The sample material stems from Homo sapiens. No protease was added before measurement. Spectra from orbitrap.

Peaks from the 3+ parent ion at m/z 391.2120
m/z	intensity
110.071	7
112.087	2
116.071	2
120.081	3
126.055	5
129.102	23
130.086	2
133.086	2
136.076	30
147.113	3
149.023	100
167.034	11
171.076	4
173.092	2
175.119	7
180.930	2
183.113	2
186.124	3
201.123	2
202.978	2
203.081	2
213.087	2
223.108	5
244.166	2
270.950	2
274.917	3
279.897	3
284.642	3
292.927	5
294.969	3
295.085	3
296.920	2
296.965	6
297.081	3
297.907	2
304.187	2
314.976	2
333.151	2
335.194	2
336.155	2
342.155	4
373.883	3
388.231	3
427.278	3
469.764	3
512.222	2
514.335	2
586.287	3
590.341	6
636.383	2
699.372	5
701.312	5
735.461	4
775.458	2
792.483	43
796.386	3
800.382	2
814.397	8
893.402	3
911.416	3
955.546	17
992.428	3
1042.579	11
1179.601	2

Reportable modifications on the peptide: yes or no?
Nope.

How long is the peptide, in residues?
It has 9 residues.

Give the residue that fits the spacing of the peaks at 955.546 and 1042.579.
The gap is 87.033, which matches serine (S), residue mass 87.032.

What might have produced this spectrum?
ESYGKYLRR (99%)

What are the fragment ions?
112.09 = Imm-R-NH3, 136.08 = Imm-Y, 175.12 = y1, 304.19 = y4²⁺, 388.23 = y6-NH3²⁺, 427.28 = y3-NH3, 469.76 = y7-NH3²⁺, 590.34 = y4-NH3, 735.46 = y5, 775.46 = y6-NH3, 792.48 = y6, 955.55 = y7, 1042.58 = y8

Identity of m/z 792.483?
m/z: 792.483 | Ion: y6 | Description: the last 6 residues (GKYLRR), charge 1+